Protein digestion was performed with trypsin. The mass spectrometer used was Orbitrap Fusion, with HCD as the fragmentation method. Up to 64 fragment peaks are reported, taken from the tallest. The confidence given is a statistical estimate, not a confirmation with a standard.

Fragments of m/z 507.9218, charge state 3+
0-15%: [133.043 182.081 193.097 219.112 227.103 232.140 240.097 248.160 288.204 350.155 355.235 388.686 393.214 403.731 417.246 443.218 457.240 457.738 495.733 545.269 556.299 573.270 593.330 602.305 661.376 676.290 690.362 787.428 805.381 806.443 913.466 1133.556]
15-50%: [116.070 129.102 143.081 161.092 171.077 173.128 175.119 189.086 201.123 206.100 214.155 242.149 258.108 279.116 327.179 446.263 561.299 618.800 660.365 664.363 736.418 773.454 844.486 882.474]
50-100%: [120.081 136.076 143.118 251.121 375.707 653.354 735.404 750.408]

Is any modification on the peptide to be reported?
No reportable modification.

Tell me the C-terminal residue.
R, that is, arginine.

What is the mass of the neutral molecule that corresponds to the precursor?
1520.744 Da, from (m/z − 1.00728) × 3.

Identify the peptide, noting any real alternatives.
STSLGYYPPIMHR, 0.99

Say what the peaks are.
y6 (750.408) | y6++ (375.707) | immonium Y (136.076) | y5 (653.354) | a2 (161.092) | b3-H2O (258.108) | b2 (189.086) | y1 (175.119) | b2-H2O (171.077) | y5++ (327.179) | y7 (913.466) | y9 (1133.556) | y3 (443.218) | y4 (556.299) | y7++ (457.240)